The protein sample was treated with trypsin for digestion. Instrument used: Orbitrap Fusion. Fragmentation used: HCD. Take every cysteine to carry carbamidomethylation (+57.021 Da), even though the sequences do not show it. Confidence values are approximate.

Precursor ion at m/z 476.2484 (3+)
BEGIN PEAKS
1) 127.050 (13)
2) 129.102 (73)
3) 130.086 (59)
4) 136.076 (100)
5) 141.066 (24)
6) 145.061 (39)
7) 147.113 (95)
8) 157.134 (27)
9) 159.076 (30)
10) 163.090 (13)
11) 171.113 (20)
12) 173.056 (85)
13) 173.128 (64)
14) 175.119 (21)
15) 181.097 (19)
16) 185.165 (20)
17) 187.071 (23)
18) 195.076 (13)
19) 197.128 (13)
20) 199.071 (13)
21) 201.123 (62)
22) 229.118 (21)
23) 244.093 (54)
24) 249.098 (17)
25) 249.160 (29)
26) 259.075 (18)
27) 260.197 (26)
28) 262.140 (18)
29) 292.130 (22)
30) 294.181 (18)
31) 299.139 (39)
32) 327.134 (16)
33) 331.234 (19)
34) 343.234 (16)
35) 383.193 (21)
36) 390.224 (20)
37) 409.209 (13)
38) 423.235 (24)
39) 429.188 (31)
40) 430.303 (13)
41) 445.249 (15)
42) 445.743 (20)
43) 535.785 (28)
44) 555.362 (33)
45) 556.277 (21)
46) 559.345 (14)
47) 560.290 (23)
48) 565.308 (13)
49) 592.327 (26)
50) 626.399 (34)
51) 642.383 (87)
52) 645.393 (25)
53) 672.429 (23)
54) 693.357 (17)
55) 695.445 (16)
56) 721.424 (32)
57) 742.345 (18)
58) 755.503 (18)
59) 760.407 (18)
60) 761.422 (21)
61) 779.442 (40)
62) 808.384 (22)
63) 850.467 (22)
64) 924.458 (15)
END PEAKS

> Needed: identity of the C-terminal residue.
Lysine, written K.

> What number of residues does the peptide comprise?
It contains 13 residues.

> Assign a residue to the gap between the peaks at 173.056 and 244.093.
The residue matching the gap of 71.037 is alanine (A), residue mass 71.037.

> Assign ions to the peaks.
129.10 -> y1-H2O, 130.09 -> y1-NH3, 136.08 -> imm(Y), 145.06 -> a2, 147.11 -> y1, 173.06 -> b2, 244.09 -> b3, 260.20 -> y2, 331.23 -> y3, 383.19 -> int PVDA, 390.22 -> y7^2, 429.19 -> int YQH, 445.25 -> y8-H2O^2, 445.74 -> y8-NH3^2, 535.79 -> y9^2, 592.33 -> y10^2, 642.38 -> y6, 779.44 -> y7

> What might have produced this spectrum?
DGALYQHPVDAIK (98%)

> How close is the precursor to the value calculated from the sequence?
The deviation from the calculated m/z of 476.2490 is -1.3 ppm.

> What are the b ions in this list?
b2 and b3.